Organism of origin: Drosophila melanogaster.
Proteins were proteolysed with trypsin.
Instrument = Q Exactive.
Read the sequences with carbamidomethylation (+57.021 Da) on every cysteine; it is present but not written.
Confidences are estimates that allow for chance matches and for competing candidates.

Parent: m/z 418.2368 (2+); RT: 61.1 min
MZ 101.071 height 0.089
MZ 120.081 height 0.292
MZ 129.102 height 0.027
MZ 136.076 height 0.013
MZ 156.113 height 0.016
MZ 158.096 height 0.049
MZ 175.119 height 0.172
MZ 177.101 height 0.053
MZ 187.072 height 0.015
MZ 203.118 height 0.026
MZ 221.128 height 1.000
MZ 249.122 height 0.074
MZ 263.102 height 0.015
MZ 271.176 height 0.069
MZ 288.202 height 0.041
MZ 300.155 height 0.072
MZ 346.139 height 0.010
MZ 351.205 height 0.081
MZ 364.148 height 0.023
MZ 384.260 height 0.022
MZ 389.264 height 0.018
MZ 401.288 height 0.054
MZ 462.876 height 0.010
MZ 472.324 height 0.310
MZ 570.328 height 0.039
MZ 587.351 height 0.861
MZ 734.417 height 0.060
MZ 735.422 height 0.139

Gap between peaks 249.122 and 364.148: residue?
Spacing 115.026 -> aspartate (D), residue mass 115.027.

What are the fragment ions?
175.119 = y1 +R, 288.202 = y2 +L, 401.288 = y3 +L, 472.324 = y4 +A, 587.351 = y5 +D, 734.417 = y6 +F, 249.122 = b2 +TF, 364.148 = b3 +D, 271.176 = y2-NH3, 384.260 = y3-NH3, 570.328 = y5-NH3, 346.139 = b3-H2O, 221.128 = a2, 187.072 = int DA, 263.102 = int FD, 300.155 = int DAL, 120.081 = F immonium

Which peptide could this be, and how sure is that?
TFDALLR (confident, 99%)

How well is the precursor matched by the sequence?
The theoretical m/z is 418.2373, which gives an error of -1.1 ppm.

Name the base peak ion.
m/z 221.128 is a2: the first 2 residues (TF), charge 1+, minus CO.

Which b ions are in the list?
b2 and b3.